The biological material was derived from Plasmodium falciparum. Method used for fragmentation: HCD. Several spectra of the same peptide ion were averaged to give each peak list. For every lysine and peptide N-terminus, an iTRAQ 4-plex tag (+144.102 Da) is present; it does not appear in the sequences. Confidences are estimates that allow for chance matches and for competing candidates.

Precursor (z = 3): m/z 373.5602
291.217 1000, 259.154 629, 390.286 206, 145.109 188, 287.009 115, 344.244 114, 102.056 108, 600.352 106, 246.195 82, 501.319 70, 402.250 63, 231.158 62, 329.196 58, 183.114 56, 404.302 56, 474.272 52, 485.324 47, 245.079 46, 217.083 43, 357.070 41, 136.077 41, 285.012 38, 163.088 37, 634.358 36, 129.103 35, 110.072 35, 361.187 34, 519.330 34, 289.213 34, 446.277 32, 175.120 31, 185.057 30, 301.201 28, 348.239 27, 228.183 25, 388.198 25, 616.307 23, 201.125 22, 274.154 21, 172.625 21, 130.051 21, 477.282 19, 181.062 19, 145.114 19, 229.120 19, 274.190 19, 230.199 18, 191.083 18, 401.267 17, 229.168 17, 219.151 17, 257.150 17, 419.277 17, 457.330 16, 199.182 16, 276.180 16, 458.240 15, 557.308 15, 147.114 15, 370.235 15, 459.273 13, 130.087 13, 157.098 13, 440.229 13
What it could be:
1) NIIDEVK (0.99)
Modified residues: only the fixed ones | Molecular formula: C44[13C]6H87N11[15N]2O15 | Bonds covered: 5 of 6
Annotation: [(291.22, "y1"), (390.29, "y2"), (519.33, "y3"), (634.36, "y4"), (259.15, "b1"), (485.32, "b3"), (600.35, "b4"), (274.19, "y1-17"), (501.32, "y3-18"), (231.16, "a1"), (344.24, "a2"), (457.33, "a3"), (201.13, "int ID-28"), (217.08, "int DE-28"), (229.12, "int ID"), (245.08, "int DE"), (102.06, "immonium E"), (145.11, "tag ion")]